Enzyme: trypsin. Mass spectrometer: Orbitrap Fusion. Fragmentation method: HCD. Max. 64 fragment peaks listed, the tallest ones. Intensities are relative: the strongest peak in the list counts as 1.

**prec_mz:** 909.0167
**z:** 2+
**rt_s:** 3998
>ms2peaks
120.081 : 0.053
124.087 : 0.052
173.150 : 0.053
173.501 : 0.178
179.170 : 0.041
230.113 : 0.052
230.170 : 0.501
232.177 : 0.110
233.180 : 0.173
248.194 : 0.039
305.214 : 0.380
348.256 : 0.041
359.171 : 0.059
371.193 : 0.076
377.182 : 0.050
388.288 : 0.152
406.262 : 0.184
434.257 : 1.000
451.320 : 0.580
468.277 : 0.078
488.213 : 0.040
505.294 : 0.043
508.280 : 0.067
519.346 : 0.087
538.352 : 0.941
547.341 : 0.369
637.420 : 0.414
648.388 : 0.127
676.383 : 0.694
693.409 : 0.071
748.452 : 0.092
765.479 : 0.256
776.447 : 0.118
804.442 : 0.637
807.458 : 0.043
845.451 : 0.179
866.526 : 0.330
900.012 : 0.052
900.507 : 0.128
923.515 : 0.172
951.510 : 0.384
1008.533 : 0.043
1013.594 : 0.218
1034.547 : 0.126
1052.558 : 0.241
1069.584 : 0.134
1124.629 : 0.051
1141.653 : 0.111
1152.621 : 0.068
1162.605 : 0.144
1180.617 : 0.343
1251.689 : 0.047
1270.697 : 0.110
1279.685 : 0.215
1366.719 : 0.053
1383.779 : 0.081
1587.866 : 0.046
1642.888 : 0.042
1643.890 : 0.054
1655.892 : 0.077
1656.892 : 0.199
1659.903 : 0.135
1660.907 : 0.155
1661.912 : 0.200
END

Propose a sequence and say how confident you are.
[TMTpro]-ELEQFTQVSK[TMTpro]
Confidence: 99%
Could also be: -

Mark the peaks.
immonium F (120.08), int. TQ (230.11), tag ion (305.21), int. QFT-H2O (359.17), int. LEQ (371.19), int. QFT (377.18), a1 (406.26), b1 (434.26), y1 (451.32), a2 (519.35), y2 (538.35), b2 (547.34), y3 (637.42), a3 (648.39), b3 (676.38), y4-NH3 (748.45), y4 (765.48), a4 (776.45), b4 (804.44), y5 (866.53), p-H2O++ (900.01), p-NH3++ (900.51), a5 (923.52), b5 (951.51), y6 (1013.59), b6-H2O (1034.55), b6 (1052.56), y7-NH3 (1124.63), y7 (1141.65), a7 (1152.62), b7-H2O (1162.61), b7 (1180.62), a8 (1251.69), y8 (1270.70), b8 (1279.69), b9 (1366.72), y9 (1383.78)

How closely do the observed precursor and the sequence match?
Calculated m/z 909.0187 implies an error of -2.2 ppm.

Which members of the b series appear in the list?
b1, b2, b3, b4, b5, b6, b7, b8 and b9.